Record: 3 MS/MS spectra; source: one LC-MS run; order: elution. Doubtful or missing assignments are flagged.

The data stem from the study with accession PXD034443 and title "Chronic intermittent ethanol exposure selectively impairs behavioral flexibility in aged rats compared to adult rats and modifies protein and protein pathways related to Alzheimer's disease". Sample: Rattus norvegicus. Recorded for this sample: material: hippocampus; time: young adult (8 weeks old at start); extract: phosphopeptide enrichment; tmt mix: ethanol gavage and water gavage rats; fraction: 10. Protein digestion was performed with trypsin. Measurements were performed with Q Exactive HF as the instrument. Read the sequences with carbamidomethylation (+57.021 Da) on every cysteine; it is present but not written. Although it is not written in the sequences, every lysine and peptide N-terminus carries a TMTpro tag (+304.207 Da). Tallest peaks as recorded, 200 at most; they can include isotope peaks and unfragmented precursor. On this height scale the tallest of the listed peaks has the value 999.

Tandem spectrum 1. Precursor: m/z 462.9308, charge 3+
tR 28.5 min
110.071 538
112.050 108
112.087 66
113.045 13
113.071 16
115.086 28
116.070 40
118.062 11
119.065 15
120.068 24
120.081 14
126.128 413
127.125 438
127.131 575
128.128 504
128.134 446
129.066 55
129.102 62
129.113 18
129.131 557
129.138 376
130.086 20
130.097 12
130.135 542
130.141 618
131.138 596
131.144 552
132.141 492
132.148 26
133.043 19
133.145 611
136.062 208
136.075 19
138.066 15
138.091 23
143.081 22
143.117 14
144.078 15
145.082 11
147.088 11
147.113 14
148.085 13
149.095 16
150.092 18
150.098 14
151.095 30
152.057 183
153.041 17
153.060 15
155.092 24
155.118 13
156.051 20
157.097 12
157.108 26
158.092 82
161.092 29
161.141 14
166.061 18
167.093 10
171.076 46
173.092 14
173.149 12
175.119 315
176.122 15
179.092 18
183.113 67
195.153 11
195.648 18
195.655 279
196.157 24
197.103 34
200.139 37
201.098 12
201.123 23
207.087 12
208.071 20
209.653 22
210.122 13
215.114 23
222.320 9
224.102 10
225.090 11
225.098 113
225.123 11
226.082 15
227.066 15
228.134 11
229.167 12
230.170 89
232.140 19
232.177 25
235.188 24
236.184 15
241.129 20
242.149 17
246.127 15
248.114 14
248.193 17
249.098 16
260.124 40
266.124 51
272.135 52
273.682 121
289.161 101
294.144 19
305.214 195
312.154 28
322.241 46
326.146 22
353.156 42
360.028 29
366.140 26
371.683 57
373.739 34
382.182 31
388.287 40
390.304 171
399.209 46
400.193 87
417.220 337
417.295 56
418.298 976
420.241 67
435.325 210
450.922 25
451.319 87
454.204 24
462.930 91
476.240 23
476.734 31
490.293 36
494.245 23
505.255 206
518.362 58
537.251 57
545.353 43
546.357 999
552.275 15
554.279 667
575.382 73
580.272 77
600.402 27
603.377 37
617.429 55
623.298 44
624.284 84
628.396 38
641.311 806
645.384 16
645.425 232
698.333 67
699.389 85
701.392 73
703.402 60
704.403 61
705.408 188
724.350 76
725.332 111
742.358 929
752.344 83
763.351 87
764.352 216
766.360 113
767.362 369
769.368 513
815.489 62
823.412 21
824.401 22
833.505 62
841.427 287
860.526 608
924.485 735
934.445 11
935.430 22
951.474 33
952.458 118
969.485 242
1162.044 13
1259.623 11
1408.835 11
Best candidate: unknown

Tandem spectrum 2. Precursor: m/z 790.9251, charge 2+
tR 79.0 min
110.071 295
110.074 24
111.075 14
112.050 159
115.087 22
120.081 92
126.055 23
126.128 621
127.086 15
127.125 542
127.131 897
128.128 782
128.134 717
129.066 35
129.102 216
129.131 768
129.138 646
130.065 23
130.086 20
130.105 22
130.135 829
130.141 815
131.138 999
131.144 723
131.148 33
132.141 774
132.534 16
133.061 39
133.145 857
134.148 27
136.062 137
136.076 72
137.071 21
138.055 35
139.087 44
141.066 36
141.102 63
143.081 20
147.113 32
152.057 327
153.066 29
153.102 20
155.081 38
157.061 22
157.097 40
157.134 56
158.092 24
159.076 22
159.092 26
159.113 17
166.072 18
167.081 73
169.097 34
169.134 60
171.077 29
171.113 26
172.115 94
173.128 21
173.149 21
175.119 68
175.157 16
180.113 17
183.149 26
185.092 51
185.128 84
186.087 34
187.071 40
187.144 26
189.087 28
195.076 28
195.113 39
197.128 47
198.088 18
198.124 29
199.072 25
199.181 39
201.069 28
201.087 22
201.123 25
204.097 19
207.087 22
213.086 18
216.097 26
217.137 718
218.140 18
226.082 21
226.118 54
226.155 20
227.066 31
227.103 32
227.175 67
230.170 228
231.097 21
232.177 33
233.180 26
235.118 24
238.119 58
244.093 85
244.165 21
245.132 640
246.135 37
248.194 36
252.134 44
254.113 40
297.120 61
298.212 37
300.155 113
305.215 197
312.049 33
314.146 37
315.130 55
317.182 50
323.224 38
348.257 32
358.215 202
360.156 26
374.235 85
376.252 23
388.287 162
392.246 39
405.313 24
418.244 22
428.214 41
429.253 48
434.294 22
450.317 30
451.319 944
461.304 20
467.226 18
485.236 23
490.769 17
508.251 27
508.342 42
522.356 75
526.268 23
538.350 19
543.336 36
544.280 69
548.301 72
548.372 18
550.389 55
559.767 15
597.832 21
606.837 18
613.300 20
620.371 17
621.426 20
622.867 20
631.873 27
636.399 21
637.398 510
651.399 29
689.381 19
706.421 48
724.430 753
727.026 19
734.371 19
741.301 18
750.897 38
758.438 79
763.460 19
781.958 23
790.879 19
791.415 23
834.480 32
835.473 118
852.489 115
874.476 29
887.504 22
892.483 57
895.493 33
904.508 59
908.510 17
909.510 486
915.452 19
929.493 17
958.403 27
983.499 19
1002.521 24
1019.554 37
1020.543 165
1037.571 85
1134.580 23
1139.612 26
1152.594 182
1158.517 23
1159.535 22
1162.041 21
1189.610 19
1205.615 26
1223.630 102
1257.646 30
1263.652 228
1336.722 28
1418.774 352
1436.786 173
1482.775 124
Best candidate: unidentified

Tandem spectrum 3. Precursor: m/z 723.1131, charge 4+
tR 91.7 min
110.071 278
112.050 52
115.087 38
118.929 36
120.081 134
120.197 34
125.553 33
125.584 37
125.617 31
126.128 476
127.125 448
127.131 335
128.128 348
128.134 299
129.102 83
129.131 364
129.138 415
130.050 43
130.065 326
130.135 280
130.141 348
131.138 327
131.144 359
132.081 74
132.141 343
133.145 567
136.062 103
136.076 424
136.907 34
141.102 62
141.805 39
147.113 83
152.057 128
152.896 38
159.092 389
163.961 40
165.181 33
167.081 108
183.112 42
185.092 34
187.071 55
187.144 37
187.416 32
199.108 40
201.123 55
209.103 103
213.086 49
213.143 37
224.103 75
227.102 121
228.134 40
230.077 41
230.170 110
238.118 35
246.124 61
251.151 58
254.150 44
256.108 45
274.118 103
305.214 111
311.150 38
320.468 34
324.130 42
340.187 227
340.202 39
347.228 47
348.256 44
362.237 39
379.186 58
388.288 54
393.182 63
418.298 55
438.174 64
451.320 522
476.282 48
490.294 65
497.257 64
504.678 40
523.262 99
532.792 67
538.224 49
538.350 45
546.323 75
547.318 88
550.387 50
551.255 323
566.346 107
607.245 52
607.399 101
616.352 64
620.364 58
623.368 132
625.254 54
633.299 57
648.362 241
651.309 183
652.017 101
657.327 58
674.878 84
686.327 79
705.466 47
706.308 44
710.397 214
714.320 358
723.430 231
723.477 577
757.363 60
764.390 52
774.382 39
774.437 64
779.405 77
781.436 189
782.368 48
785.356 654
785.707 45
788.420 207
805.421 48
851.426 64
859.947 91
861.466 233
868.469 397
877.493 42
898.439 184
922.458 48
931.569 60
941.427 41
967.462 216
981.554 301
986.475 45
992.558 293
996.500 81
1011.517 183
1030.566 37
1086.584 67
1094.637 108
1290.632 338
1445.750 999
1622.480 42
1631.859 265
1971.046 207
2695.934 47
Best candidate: unknown